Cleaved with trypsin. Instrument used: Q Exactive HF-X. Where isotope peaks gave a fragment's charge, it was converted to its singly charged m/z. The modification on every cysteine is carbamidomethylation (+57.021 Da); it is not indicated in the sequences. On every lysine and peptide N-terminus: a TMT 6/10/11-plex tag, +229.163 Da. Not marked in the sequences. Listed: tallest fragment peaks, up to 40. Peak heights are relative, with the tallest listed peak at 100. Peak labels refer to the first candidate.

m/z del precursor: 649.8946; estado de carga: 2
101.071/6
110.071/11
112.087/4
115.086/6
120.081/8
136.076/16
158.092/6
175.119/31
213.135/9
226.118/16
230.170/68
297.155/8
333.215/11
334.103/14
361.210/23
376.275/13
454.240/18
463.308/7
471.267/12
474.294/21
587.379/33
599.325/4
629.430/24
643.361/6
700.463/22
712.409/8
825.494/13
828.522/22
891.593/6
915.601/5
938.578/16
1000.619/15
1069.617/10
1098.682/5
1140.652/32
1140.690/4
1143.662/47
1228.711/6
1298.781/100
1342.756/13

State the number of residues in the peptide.
Residue count: 9.

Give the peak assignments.
y1 +R: 175.119
y4 +PQA: 471.267
y5 +Q: 599.325
y6 +L: 712.409
y7 +L: 825.494
y8 +L: 938.578
b1 +M: 361.210
b2 +L: 474.294
b3 +L: 587.379
b4 +L: 700.463
b5 +Q: 828.522
y1-NH3: 158.092
y4-NH3: 454.240
a1: 333.215
p: 1298.781
internal PQA: 297.155
Q immonium: 101.071
R-NH3 immonium: 112.087
tag ion: 230.170

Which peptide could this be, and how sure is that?
MLLLQPQAR, probability 0.99

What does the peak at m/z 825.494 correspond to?
m/z 825.494 is y7: the last 7 residues (LLQPQAR), charge 1+.

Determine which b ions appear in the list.
b1, b2, b3, b4 and b5.